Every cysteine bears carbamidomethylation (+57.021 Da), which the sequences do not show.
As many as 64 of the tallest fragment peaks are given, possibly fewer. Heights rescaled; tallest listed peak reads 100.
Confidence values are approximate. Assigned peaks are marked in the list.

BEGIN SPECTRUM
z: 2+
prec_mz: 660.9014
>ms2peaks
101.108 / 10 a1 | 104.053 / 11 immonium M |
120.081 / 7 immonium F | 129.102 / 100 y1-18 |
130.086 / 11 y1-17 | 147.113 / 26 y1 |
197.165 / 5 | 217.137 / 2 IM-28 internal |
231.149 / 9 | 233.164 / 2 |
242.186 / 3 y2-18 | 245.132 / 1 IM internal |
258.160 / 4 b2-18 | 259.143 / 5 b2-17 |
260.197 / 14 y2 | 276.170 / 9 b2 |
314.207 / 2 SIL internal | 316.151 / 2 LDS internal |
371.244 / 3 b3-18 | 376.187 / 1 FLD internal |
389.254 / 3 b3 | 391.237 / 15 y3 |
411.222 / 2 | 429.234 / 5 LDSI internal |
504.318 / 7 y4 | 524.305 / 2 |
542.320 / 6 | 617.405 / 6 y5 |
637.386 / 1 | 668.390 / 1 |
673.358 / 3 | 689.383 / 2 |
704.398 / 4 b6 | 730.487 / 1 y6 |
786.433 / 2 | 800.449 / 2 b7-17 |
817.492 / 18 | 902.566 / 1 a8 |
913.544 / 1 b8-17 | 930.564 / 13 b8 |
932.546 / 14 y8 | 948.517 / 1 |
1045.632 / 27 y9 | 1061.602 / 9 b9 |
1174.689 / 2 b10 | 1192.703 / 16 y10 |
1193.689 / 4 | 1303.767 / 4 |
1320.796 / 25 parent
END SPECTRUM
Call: KFLDSILIMLK - near certain, 99%
PTMs: none
Precursor error: -0.3 ppm
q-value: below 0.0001
From protein: Multifunctional fusion protein (rpoA, A0A060HJ87)
Species: Nitrososphaera viennensis

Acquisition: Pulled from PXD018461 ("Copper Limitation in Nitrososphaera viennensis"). Sampled organism(s): Nitrososphaera viennensis EN76. Experimental condition: strain: EN76; material: cells; treatment: copper limitation (TETA chelator); time: 13 days; extract: TRIzol protein extract. Cleaved with trypsin. Instrument | Q Exactive Plus. These are deconvoluted peaks, so an ion of higher charge, the precursor included, can appear at its 1+ m/z.